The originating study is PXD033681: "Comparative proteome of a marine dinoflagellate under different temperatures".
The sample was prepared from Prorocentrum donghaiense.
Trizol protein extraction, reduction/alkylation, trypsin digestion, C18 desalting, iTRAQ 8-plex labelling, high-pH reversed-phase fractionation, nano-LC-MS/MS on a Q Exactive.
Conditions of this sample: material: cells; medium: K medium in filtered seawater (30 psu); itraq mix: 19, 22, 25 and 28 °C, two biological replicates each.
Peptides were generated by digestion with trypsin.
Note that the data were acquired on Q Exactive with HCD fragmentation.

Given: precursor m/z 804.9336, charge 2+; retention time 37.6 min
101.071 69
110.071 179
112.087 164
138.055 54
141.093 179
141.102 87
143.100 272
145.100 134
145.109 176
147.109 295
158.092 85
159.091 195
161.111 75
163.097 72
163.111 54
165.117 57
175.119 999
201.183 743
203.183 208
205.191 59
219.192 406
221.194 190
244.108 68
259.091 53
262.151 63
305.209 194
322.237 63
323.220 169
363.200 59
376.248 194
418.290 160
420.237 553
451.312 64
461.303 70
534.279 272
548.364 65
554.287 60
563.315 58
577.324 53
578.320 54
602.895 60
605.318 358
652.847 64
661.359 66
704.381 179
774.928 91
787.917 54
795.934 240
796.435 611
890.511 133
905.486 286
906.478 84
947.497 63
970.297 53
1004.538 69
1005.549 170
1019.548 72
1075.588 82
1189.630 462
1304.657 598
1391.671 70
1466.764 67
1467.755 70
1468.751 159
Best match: [iTRAQ8plex]-DNAVGWVTVTSR
Posterior probability: 99%
Monoisotopic mass: 1607.8574 Da; Mass error: -3.0 ppm; Bonds covered: 9 of 11; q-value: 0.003; From protein: Uncharacterized protein (PCOR1329_LOCUS46357, A0ABN9U972); Precursor neutral mass: 1607.853 Da; Order not shown by the fragments: G5-W6, T8-V9
Interpreted peaks:
- 175.119: y1+
- 262.151: y2+
- 363.200: y3+
- 563.315: y5+
- 905.486: y8+
- 1004.538: y9+
- 1075.588: y10+
- 1189.630: y11+
- 420.237: b1+
- 534.279: b2+
- 605.318: b3+
- 704.381: b4+
- 947.497: b6+
- 158.092: y1-NH3+
- 577.324: a3+
- 795.934: precursor-H2O++
- 796.435: precursor-NH3++
- 244.108: int(GW)
- 112.087: Imm-R-NH3
- 159.091: Imm-W
- 305.209: tag ion